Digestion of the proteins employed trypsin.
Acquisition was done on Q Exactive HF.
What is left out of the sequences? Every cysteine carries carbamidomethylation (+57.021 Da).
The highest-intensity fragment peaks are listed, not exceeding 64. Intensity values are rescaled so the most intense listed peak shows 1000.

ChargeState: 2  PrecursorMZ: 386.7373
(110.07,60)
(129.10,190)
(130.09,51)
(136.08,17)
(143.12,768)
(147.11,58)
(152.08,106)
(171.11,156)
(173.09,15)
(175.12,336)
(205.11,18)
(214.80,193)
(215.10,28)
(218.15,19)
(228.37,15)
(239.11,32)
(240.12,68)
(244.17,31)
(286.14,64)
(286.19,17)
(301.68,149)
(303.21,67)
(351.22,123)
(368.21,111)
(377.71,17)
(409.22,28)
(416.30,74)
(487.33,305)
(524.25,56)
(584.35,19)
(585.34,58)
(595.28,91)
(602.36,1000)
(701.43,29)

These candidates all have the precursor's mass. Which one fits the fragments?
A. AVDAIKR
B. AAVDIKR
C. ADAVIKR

Choose A, AVDAIKR. Matching b and y ions: 11 for A, 5 for B and 5 for C.

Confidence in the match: almost certain, 99%
Fragment assignments:
ion	m/z
y1	175.12
y2	303.21
y3	416.30
y4	487.33
y4(2+)	244.17
y5	602.36
y5(2+)	301.68
y6	701.43
y6(2+)	351.22
b2	171.11
b3	286.14
y2-17	286.19
y5-18	584.35
y5-17	585.34
a2	143.12
internal VD	215.10